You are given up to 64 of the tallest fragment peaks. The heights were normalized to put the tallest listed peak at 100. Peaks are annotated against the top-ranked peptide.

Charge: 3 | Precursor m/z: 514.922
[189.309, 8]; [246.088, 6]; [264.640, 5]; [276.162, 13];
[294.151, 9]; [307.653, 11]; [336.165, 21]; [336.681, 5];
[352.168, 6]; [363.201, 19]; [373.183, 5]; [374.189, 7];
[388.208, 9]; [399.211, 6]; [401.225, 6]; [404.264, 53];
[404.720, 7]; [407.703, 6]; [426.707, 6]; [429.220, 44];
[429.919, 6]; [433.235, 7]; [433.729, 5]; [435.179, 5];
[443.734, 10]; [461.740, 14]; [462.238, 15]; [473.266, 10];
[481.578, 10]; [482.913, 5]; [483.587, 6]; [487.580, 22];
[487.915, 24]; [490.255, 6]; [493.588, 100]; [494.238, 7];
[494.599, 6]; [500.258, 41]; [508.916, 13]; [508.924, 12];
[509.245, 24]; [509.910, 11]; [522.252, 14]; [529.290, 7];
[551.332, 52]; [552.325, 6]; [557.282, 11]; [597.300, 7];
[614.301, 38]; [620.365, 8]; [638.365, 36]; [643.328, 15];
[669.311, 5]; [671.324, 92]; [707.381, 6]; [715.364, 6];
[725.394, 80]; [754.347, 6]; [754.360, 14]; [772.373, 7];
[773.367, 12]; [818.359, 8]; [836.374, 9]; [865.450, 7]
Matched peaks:
y2 +TR 276.162
y3 +K 404.264
y4 +F 551.332
y5 +S 638.365
y6 +S 725.394
y6^2+ 363.201
y10^2+ 522.252
b4 429.220
b5 +A 500.258
b6 +G 557.282
b7 +G 614.301
b7^2+ 307.653
b8 +G 671.324
b8^2+ 336.165
b9 +M[Oxidation] 818.359
y6-H2O 707.381
y8-CH4SO 865.450
y10-CH4SO^2+ 490.255
b9-CH4SO 754.360
a4 401.225
a8 643.328
precursor-CH4SO^3+ 493.588
precursor-H2O^3+ 508.916
precursor-NH3^3+ 509.245
Interpretation: RGSQAGGGM[Oxidation]SSFKTR, high
Modifications: oxidation on M9 | Cleavages seen: 10 of 14 | Residues whose order the peaks leave open: R1-Q4, T14-R15

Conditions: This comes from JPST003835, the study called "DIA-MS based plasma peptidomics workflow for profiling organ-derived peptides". The sample was obtained from Mus musculus. Sample details: material: muscle; extract: endogenous peptide extract. No protease digestion was performed before the peptides were measured. Recorded on timsTOF HT.